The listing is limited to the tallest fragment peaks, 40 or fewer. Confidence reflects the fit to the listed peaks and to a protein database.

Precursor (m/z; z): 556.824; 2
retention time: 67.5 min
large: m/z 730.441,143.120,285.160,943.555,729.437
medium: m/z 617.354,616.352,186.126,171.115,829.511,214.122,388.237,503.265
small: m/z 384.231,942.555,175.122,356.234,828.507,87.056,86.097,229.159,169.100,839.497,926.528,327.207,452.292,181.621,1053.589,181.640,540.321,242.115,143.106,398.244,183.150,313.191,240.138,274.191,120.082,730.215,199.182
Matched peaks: 175.122 (y1 +R), 274.191 (y2 +V), 388.237 (y3 +N), 503.265 (y4 +D), 616.352 (y5 +L), 729.437 (y6 +L), 828.507 (y7 +V), 942.555 (y8 +N), 171.115 (b2 +AV), 285.160 (b3 +N), 384.231 (b4 +V), 143.120 (a2), 356.234 (a4), 186.126 (int. VN-CO), 214.122 (int. VN), 313.191 (int. VNV), 327.207 (int. NVL), 86.097 (immonium L/I), 87.056 (immonium N)
Leading candidate: AVNVLLDNVR
Reliability: 99%
Modified residues: none
Formula: C48H85N15O15
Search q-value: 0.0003
Peptide ends: one end was not made by the enzyme

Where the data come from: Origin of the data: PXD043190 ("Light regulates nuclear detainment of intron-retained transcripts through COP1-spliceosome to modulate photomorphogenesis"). The sample is from Arabidopsis thaliana. Sample details: genotype: DCS1 overexpression (YFP tag); treatment: immunoprecipitation bait DCS1 (YFP tag). Digestion: trypsin. Spectra from Orbitrap Fusion, fragmentation method HCD.